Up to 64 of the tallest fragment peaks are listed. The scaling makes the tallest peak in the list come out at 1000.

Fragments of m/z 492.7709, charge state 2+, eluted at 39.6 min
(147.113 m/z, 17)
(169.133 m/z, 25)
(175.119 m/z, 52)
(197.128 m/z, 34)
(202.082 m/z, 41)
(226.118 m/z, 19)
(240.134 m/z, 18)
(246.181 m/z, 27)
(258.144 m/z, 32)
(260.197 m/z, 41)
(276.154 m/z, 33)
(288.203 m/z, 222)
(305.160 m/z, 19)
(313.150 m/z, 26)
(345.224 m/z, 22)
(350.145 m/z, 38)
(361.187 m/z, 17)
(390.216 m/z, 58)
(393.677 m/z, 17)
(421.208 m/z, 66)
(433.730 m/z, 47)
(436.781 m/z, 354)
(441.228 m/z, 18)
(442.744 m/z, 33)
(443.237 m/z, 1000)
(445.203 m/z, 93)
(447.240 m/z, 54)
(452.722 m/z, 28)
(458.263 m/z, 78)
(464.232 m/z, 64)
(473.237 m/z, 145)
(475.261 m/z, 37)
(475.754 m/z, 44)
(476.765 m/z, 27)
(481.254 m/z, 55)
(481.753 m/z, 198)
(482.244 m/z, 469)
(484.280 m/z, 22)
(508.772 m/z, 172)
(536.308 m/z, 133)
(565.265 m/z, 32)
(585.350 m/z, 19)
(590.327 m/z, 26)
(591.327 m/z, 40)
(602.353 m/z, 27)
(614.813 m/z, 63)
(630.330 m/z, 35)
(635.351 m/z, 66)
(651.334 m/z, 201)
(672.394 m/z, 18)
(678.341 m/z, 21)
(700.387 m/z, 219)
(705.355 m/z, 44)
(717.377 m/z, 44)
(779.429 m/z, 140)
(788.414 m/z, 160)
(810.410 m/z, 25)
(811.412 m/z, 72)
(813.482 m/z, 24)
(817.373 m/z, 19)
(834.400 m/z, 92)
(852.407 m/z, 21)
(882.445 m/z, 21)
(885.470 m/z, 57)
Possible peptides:
1. VPADQ(+0.98)IAAAK (prob. 45%)
2. VPADQ(+0.98)LAAAK (prob. 45%)
Leucine and isoleucine cannot be told apart here.
Measured neutral mass: 983.527 Da
Fragment assignments for the leading candidate: y1 = 147.11, a2 = 169.13, b2 = 197.13, y9²⁺ = 443.24, y6 = 602.35, b7-H2O = 678.34, y7 = 717.38, y8 = 788.41, y9 = 885.47

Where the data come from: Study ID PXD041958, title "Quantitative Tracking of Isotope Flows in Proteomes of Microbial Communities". Sample details: organism: acid mine drainage microbial community; material: biofilm; time: time point 0; setting: laboratory bioreactor, 40 °C, aerobic. Digestion protease: trypsin. The peptide ions were fragmented by CID; the mass spectrometer was LTQ Orbitrap Velos.